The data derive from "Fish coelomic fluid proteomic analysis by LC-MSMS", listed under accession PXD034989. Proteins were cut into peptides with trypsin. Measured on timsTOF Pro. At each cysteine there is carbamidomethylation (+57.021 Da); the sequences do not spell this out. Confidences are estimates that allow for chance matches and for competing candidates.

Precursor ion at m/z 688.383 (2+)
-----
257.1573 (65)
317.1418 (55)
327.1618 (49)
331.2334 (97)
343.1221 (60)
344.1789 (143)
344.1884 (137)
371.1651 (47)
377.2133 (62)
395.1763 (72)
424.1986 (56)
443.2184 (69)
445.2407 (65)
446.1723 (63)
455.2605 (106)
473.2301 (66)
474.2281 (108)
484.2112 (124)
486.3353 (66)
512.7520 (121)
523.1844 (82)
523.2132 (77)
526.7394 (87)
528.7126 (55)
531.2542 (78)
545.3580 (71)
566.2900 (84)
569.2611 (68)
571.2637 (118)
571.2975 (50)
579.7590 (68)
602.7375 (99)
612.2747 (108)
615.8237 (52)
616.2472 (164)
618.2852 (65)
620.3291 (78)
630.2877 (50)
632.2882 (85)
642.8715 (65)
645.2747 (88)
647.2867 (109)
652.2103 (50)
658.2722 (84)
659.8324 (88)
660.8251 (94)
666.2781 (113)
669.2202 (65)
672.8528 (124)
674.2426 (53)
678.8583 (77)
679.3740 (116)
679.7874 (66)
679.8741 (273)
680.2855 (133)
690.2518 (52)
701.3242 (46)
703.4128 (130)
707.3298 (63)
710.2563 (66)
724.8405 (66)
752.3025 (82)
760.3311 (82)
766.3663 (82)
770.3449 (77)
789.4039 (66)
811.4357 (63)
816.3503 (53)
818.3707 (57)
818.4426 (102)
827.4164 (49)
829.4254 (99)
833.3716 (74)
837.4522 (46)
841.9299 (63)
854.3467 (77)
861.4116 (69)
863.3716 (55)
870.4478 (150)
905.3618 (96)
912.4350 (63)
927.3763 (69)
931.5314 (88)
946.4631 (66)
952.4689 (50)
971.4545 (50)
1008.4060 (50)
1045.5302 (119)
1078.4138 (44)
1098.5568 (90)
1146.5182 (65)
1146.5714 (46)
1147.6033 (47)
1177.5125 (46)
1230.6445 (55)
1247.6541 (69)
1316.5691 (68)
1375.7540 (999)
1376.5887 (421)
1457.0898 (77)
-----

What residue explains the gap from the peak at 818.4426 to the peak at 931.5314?
It works out to 113.0888, which fits leucine or isoleucine (L/I) (residue mass 113.0841).

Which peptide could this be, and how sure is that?
KTNTIDCIVAIK [almost certain]

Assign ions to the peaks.
y3: 331.2334
y6: 703.4128
y7: 818.4426
y8: 931.5314
y11: 1247.6541
b3: 344.1884
b4: 445.2407
b7: 833.3716
b8: 946.4631
b9: 1045.5302
y11-NH3: 1230.6445
y11-NH3 2+: 615.8237
b3-NH3: 327.1618
b7-NH3: 816.3503
b10-H2O: 1098.5568
precursor-H2O 2+: 679.3740
precursor-NH3 2+: 679.8741
precursor: 1375.7540

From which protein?
Serotransferrin (tfa, A0A8D0AFZ3, Sander lucioperca), residues 52 to 63.

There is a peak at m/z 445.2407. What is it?
m/z 445.2407 is labelled b4, which refers to the first 4 residues (KTNT), charge 1+.

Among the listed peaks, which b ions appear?
b3, b4, b7, b8 and b9.

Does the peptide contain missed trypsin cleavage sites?
Missed after K1; count 1.